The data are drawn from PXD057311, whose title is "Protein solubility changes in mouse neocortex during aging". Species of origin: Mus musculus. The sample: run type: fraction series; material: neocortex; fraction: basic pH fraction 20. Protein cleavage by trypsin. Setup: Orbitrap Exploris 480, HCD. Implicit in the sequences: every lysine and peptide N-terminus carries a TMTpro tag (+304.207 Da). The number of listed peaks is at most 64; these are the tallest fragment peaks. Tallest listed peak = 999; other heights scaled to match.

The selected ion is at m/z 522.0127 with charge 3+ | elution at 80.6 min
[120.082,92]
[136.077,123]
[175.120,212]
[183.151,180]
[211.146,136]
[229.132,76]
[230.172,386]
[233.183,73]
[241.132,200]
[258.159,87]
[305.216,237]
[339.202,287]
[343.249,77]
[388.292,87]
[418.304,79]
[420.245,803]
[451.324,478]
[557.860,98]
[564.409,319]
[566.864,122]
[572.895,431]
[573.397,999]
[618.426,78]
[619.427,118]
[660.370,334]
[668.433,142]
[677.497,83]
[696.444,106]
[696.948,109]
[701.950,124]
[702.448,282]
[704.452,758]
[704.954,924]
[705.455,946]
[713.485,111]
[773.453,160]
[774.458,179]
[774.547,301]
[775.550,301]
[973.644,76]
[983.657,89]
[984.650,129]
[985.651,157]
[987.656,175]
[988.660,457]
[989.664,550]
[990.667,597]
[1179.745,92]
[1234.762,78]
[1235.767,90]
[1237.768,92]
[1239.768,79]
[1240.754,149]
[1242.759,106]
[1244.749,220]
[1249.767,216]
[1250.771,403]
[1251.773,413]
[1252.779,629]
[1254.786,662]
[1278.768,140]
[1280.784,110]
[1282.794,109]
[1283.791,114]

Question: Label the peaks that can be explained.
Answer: 305.216 (cleaved tag); 339.202 (b3²⁺); 420.245 (b1); 451.324 (y1); 564.409 (y2); 572.895 (y7²⁺); 660.370 (b3-NH3); 677.497 (y3); 773.453 (b4-NH3); 774.547 (y4); 775.550 (y4 13C)

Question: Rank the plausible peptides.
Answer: DTRIPLLK
Posterior probability: 0.99

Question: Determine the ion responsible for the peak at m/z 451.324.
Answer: You are looking at y1 at m/z 451.324, which corresponds to the last residue (K), charge 1+.

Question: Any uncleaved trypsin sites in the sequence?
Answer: 1 found, after R3.

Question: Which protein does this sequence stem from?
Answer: Lysophospholipase D GDPD1 (Gdpd1, Q9CRY7), residues 130 to 137.